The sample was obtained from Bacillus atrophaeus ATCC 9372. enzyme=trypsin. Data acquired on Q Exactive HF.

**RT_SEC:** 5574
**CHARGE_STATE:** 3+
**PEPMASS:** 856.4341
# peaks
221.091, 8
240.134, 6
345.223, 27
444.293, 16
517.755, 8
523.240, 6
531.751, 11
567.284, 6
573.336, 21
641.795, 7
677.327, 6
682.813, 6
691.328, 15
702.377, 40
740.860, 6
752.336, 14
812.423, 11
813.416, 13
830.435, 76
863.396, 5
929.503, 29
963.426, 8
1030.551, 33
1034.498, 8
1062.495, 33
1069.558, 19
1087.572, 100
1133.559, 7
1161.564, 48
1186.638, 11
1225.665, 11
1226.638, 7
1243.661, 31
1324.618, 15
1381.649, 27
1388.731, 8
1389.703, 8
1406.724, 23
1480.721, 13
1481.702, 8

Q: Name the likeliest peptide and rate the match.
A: GLQNSDHPNVVYGVGTVQEEVGLR, 99%

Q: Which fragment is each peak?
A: 221.091 is internal YG | 345.223 is y3 | 444.293 is y4 | 523.240 is b10-NH3++ | 531.751 is b10++ | 573.336 is y5 | 682.813 is b13-NH3++ | 691.328 is b13++ | 702.377 is y6 | 740.860 is b14++ | 752.336 is b7 | 812.423 is y7-H2O | 813.416 is y7-NH3 | 830.435 is y7 | 929.503 is y8 | 963.426 is b9 | 1030.551 is y9 | 1034.498 is a10 | 1062.495 is b10 | 1069.558 is y10-H2O | 1087.572 is y10 | 1161.564 is b11 | 1186.638 is y11 | 1226.638 is y12-NH3 | 1243.661 is y12 | 1324.618 is b12 | 1381.649 is b13 | 1389.703 is y13-NH3 | 1406.724 is y13 | 1480.721 is b14

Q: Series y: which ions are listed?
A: y3, y4, y5, y6, y7, y8, y9, y10, y11, y12 and y13.